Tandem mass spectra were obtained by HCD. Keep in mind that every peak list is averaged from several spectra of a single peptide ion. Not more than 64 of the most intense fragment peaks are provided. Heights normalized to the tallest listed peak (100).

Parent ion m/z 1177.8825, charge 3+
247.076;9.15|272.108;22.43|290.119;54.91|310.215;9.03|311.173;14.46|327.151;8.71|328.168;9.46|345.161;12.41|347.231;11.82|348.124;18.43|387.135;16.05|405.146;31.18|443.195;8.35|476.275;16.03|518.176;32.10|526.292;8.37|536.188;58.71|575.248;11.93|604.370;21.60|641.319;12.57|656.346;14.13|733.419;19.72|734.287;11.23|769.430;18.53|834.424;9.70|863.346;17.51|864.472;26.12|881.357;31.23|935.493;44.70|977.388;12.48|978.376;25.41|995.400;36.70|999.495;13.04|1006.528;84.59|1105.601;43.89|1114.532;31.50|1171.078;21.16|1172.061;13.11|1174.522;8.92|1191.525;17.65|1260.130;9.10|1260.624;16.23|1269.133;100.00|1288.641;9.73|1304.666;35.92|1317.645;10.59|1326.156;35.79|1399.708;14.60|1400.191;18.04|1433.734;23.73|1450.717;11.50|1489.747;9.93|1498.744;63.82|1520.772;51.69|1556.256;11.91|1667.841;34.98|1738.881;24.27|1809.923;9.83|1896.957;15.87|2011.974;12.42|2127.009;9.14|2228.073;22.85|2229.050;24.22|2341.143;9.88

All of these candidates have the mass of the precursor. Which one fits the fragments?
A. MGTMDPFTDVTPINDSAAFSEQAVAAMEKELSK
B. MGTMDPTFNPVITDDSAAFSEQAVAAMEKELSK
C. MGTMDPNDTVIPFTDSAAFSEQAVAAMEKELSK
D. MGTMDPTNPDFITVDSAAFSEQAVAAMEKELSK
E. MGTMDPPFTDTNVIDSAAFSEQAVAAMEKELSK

B: MGTMDPTFNPVITDDSAAFSEQAVAAMEKELSK. b and y ions matched to peaks: 23 for A, 30 for B, 21 for C, 23 for D and 22 for E.

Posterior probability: 99%
Ions assigned: 347.231 y3, 476.275 y4, 604.370 y5, 733.419 y6, 935.493 y8, 1006.528 y9, 1105.601 y10, 1433.734 y13, 1520.772 y14, 1667.841 y15, 834.424 y15 2+, 1738.881 y16, 1809.923 y17, 1896.957 y18, 2011.974 y19, 2127.009 y20, 2228.073 y21, 1114.532 y21 2+, 2341.143 y22, 1171.078 y22 2+, 1269.133 y24 2+, 1326.156 y25 2+, 1498.744 y28 2+, 1556.256 y29 2+, 290.119 b3, 536.188 b5, 734.287 b7, 881.357 b8, 995.400 b9, 1191.525 b11, 1260.130 y24-H2O 2+, 1260.624 y24-NH3 2+, 1317.645 y25-NH3 2+, 1489.747 y28-H2O 2+, 272.108 b3-H2O, 518.176 b5-H2O, 863.346 b8-H2O, 977.388 b9-H2O, 978.376 b9-NH3, 247.076 internal MD, 310.215 internal PVI, 311.173 internal NPV, 348.124 internal TMD, 405.146 internal GTMD, 526.292 internal PVITD, 641.319 internal PVITDD, 656.346 internal PTFNPV, 2229.050 y21 iso1